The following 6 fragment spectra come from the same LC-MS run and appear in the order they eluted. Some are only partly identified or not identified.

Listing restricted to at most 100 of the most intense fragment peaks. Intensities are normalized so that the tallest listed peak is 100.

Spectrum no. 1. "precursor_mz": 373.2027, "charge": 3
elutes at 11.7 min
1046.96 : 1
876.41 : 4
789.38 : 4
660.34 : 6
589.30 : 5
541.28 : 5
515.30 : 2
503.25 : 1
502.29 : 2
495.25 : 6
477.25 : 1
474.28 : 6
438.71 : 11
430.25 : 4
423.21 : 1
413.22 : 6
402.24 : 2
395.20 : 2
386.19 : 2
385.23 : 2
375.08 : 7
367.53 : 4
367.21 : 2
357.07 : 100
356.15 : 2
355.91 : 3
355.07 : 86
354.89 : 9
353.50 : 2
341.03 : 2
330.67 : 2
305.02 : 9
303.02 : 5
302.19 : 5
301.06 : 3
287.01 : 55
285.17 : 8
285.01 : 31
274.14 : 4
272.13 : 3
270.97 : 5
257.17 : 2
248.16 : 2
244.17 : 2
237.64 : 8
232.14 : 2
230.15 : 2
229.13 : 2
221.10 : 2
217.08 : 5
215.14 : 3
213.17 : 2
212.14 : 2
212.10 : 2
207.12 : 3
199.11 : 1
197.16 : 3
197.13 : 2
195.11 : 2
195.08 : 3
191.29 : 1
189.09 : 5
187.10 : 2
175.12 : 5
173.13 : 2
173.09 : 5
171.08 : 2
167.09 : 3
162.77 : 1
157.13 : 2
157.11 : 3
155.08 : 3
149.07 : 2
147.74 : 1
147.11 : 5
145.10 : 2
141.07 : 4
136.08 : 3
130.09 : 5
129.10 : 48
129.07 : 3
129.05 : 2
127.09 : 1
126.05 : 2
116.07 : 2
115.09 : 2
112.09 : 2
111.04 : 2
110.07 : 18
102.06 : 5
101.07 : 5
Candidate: unknown

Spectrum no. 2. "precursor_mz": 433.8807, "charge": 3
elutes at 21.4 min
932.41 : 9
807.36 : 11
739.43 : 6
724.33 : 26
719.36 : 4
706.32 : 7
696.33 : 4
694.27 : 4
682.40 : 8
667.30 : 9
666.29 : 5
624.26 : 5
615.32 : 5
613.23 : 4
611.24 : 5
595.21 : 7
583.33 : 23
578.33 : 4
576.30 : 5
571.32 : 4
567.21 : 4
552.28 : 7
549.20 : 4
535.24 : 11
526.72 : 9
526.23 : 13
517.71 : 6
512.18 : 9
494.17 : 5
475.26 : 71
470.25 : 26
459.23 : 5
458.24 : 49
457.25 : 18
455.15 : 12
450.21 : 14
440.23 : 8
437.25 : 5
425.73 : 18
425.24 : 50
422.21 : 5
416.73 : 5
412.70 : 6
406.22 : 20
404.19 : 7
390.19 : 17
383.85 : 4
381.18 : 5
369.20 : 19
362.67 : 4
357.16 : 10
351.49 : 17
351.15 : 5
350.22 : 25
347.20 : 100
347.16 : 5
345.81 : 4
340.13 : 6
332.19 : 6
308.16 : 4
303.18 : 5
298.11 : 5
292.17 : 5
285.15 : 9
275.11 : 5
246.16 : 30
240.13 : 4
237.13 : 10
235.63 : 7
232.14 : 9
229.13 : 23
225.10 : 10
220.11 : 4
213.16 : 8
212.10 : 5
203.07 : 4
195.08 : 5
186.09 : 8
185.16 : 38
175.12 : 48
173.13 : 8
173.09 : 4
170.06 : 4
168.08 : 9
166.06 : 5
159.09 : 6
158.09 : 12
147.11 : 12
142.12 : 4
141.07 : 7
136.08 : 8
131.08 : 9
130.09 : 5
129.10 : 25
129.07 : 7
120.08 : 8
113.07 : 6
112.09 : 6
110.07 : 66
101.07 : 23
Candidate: LVHSN(+0.98)DGTQTAR (very high, 98%)
Modifications: deamidation on N5 | Chemical formula: C52H86N18O21 | Intensity explained: 54% | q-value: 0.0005 | Source protein: Smoothelin (Smtn, Q921U8) | Location: 670-681
Peak annotations:
* 175.12 = y1
* 246.16 = y2
* 347.20 = y3
* 475.26 = y4
* 576.30 = y5
* 213.16 = b2
* 350.22 = b3
* 437.25 = b4
* 552.28 = b5
* 724.33 = b7
* 362.67 = b7^2
* 158.09 = y1-NH3
* 229.13 = y2-NH3
* 457.25 = y4-H2O
* 458.24 = y4-NH3
* 615.32 = y6-H2O
* 308.16 = y6-H2O^2
* 932.41 = y9-H2O
* 535.24 = y10-H2O^2
* 706.32 = b7-H2O
* 807.36 = b8-H2O
* 404.19 = b8-H2O^2
* 185.16 = a2
* 696.33 = a7
* 173.09 = internal-TA
* 203.07 = internal-SN(+0.98)
* 225.10 = internal-HS
* 237.13 = internal-VH
* 340.13 = internal-HSN(+0.98)
* 455.15 = internal-HSN(+0.98)D
* 101.07 = immonium Q
* 110.07 = immonium H
* 112.09 = immonium R-NH3

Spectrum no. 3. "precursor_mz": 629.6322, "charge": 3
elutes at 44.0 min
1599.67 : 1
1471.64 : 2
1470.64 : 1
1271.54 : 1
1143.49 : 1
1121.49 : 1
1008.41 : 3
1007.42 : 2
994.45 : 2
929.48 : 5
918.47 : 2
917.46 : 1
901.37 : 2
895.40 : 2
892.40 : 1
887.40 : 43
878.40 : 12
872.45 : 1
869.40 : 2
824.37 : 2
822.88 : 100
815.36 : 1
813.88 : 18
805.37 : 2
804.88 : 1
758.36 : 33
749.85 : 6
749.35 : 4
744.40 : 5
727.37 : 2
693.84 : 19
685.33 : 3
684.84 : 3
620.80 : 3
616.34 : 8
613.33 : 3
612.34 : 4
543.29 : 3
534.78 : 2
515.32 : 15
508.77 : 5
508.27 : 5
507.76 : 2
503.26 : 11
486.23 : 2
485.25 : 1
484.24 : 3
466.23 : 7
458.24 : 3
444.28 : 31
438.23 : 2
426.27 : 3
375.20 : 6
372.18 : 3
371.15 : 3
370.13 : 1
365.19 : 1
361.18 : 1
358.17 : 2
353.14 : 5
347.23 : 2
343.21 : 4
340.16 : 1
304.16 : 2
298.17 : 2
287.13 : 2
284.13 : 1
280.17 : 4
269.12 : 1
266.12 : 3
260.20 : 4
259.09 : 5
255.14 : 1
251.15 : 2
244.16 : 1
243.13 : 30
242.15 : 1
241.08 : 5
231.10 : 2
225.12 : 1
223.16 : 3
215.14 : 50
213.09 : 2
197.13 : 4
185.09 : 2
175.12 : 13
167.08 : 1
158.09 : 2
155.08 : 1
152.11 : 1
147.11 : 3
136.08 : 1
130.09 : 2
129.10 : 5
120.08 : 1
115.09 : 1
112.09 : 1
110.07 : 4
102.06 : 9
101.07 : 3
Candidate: LEEEED(+57.02)RGQQLQAER (low, 40%); or LEEEE(+57.02)DRGQQLQAER (very low, 35%)
Peak annotations (first sequence):
* 175.12 = y1
* 304.16 = y2
* 375.20 = y3
* 503.26 = y4
* 616.34 = y5
* 744.40 = y6
* 872.45 = y7
* 929.48 = y8
* 543.29 = y9^2
* 693.84 = y11^2
* 758.36 = y12^2
* 822.88 = y13^2
* 887.40 = y14^2
* 243.13 = b2
* 372.18 = b3
* 1143.49 = b9
* 1271.54 = b10
* 158.09 = y1-NH3
* 287.13 = y2-NH3
* 358.17 = y3-NH3
* 485.25 = y4-H2O
* 486.23 = y4-NH3
* 727.37 = y6-NH3
* 534.78 = y9-NH3^2
* 684.84 = y11-H2O^2
* 685.33 = y11-NH3^2
* 749.35 = y12-H2O^2
* 749.85 = y12-NH3^2
* 813.88 = y13-H2O^2
* 878.40 = y14-H2O^2
* 225.12 = b2-H2O
* 215.14 = a2
* 231.10 = internal-EE-CO
* 241.08 = internal-EE-H2O
* 242.15 = internal-QL
* 259.09 = internal-EE
* 101.07 = immonium Q
* 102.06 = immonium E
* 112.09 = immonium R-NH3

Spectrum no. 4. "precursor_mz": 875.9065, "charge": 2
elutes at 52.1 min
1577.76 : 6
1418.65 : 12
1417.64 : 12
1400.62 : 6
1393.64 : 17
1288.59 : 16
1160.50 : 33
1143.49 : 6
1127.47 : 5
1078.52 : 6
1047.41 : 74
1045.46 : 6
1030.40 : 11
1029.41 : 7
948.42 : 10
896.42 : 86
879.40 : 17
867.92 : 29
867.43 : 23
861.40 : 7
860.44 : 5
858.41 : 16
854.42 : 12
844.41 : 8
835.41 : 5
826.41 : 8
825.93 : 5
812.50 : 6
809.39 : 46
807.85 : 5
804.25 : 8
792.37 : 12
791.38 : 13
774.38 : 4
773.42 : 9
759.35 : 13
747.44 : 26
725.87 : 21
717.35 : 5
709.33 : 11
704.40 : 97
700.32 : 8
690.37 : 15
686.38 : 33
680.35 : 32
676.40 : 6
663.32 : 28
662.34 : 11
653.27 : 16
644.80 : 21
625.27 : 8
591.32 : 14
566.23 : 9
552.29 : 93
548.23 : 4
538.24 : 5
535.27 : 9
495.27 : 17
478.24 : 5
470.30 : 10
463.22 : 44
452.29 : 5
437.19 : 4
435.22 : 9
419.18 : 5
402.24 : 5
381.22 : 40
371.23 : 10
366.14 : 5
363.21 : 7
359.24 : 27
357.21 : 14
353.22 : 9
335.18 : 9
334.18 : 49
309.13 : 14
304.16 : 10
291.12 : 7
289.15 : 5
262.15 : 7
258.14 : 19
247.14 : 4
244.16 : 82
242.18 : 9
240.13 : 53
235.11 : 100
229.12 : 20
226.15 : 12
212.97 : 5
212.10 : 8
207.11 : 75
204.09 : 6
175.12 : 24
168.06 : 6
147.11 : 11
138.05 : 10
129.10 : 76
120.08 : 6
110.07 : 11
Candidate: SFVEKLC(+47.98)SEQGNHPK (high, 90%)
Modifications: trioxidation on C7 | Chemical formula: C73H115N21O27S | Intensity explained: 74% | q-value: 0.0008 | Source protein: Myosin-11 (Myh11, O08638) | Location: 548-562
Peak annotations:
* 147.11 = y1
* 244.16 = y2
* 381.22 = y3
* 495.27 = y4
* 552.29 = y5
* 680.35 = y6
* 809.39 = y7
* 896.42 = y8
* 1047.41 = y9
* 1160.50 = y10
* 1288.59 = y11
* 644.80 = y11^2
* 1417.64 = y12
* 709.33 = y12^2
* 235.11 = b2
* 334.18 = b3
* 463.22 = b4
* 591.32 = b5
* 704.40 = b6
* 129.10 = y1-H2O
* 226.15 = y2-H2O
* 363.21 = y3-H2O
* 478.24 = y4-NH3
* 535.27 = y5-NH3
* 663.32 = y6-NH3
* 791.38 = y7-H2O
* 879.40 = y8-NH3
* 1029.41 = y9-H2O
* 1030.40 = y9-NH3
* 1400.62 = y12-NH3
* 700.32 = y12-H2O^2
* 686.38 = b6-H2O
* 207.11 = a2
* 435.22 = a4
* 676.40 = a6
* 229.12 = internal-VE
* 240.13 = internal-EK-H2O
* 242.18 = internal-KL
* 247.14 = internal-FV
* 258.14 = internal-EK
* 309.13 = internal-GNH
* 353.22 = internal-EKL-H2O
* 357.21 = internal-VEK
* 371.23 = internal-EKL
* 437.19 = internal-QGNH
* 470.30 = internal-VEKL
* 110.07 = immonium H
* 120.08 = immonium F
* 1418.65 = y12+i

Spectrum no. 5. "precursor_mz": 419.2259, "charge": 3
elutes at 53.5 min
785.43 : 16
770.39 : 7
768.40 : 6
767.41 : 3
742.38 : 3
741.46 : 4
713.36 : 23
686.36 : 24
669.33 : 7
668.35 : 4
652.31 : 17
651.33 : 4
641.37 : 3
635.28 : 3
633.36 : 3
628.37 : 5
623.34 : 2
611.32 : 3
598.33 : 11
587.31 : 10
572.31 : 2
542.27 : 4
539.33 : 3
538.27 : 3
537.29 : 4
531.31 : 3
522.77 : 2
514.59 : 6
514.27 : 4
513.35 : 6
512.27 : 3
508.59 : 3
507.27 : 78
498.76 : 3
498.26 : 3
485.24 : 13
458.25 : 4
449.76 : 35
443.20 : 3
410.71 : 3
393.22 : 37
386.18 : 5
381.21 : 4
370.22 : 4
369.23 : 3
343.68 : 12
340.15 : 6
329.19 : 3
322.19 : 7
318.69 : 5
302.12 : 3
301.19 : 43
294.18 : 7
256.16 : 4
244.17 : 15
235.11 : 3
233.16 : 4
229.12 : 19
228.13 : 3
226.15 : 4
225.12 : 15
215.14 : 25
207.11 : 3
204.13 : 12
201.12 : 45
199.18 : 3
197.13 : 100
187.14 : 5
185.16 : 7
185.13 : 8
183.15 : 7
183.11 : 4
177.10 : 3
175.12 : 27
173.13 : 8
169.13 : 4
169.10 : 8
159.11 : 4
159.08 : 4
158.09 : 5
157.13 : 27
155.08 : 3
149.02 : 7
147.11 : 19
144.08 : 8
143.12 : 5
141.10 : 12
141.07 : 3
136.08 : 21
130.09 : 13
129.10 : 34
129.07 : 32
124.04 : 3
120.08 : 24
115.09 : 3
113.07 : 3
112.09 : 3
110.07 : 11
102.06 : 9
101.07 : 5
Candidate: EIDLVNRD(+57.02)PK (moderate, 70%)
Peak annotations:
* 147.11 = y1
* 244.17 = y2
* 572.31 = y4
* 686.36 = y5
* 343.68 = y5^2
* 785.43 = y6
* 393.22 = y6^2
* 449.76 = y7^2
* 507.27 = y8^2
* 129.10 = y1-H2O
* 130.09 = y1-NH3
* 226.15 = y2-H2O
* 668.35 = y5-H2O
* 669.33 = y5-NH3
* 767.41 = y6-H2O
* 768.40 = y6-NH3
* 498.76 = y8-NH3^2
* 225.12 = b2-H2O
* 340.15 = b3-H2O
* 102.06 = a1
* 215.14 = a2
* 370.22 = internal-VNR
* 443.20 = internal-NRD(+57.02)
* 542.27 = internal-VNRD(+57.02)
* 112.09 = immonium R-NH3

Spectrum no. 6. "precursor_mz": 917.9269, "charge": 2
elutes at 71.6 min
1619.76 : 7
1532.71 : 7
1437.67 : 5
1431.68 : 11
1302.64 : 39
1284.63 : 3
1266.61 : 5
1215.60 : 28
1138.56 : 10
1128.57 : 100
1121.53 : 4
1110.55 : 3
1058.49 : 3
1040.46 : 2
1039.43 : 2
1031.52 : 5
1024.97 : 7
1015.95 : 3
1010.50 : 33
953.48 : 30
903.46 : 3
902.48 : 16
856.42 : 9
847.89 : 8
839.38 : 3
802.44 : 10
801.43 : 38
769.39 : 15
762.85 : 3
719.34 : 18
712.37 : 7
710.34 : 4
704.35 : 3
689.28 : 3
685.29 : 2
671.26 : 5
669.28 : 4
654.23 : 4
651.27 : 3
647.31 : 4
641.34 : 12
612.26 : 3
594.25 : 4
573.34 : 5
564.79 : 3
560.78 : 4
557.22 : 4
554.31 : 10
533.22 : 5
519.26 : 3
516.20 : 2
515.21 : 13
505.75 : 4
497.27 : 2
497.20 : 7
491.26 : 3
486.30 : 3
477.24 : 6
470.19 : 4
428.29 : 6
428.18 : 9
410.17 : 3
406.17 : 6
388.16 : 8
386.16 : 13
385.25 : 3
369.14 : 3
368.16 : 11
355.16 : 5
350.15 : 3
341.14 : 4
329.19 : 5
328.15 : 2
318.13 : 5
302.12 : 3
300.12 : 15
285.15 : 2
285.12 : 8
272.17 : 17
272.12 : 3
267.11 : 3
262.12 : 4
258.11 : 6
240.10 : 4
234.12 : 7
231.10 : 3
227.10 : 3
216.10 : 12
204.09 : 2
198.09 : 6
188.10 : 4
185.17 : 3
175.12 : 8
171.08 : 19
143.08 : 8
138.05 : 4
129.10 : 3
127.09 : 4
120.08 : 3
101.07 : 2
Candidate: (+57.02)-GTSTESSPETPMSTLPR (moderate, 70%)
Peak annotations:
* 175.12 = y1
* 272.17 = y2
* 385.25 = y3
* 486.30 = y4
* 573.34 = y5
* 801.43 = y7
* 902.48 = y8
* 1031.52 = y9
* 1128.57 = y10
* 564.79 = y10^2
* 1215.60 = y11
* 1302.64 = y12
* 1431.68 = y13
* 1619.76 = y15
* 216.10 = b2
* 533.22 = b5
* 1284.63 = y12-H2O
* 198.09 = b2-H2O
* 285.12 = b3-H2O
* 386.16 = b4-H2O
* 515.21 = b5-H2O
* 689.28 = b7-H2O
* 188.10 = a2
* 227.10 = internal-PE
* 231.10 = internal-TE
* 272.12 = internal-SSP
* 300.12 = internal-STE-H2O
* 318.13 = internal-STE
* 328.15 = internal-PET

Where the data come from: Biological source: Mus musculus. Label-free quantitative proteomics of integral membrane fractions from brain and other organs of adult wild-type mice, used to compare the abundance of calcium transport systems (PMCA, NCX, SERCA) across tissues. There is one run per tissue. Sample details: genotype: wild type; material: bladder; extract: integral membrane fraction (carbonate-extracted); time: adult. Peptides were produced with trypsin as the protease.